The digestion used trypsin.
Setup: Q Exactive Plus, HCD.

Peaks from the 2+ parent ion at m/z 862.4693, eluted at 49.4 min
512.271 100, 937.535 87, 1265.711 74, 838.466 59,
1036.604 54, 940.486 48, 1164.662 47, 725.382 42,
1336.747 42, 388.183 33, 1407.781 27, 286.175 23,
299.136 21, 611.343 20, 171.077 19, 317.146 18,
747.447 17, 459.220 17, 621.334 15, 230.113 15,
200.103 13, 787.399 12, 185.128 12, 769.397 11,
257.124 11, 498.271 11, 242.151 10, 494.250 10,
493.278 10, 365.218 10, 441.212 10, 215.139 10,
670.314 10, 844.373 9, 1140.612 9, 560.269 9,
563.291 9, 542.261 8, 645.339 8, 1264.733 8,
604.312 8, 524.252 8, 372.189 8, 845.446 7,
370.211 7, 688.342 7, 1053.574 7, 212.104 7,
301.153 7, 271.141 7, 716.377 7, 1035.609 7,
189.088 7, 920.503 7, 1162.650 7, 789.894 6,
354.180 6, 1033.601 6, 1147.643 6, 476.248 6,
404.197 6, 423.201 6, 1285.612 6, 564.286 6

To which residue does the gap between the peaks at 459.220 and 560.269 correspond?
The observed gap, 101.049, agrees with the residue mass of threonine (T), 101.048.

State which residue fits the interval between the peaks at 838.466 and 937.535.
The two peaks differ by 99.069; this matches valine (V), residue mass 99.068.

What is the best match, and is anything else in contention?
STQAATQVVLNVPETR(+10) (confidence 0.99)

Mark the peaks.
b2-H2O+ = 171.08, y1+ = 185.13, b2+ = 189.09, internal QA = 200.10, internal TQ-H2O = 212.10, internal TQ = 230.11, internal QAA = 271.14, y2+ = 286.18, b3-H2O+ = 299.14, internal TQA = 301.15, b3+ = 317.15, internal TQAA = 372.19, b4+ = 388.18, b5-H2O+ = 441.21, b5+ = 459.22, y4+ = 512.27, b6-H2O+ = 542.26, b6+ = 560.27, y5+ = 611.34, b7-H2O+ = 670.31, y6+ = 725.38, b8+ = 787.40, y7+ = 838.47, y8-NH3+ = 920.50, y8+ = 937.54, y9+ = 1036.60, y10-NH3+ = 1147.64, y10+ = 1164.66, y11+ = 1265.71, y12+ = 1336.75, y13+ = 1407.78

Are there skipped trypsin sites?
No missed cleavages.

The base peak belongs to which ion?
m/z: 512.271 | Ion: y4+ | Description: the last 4 residues (PETR), charge 1+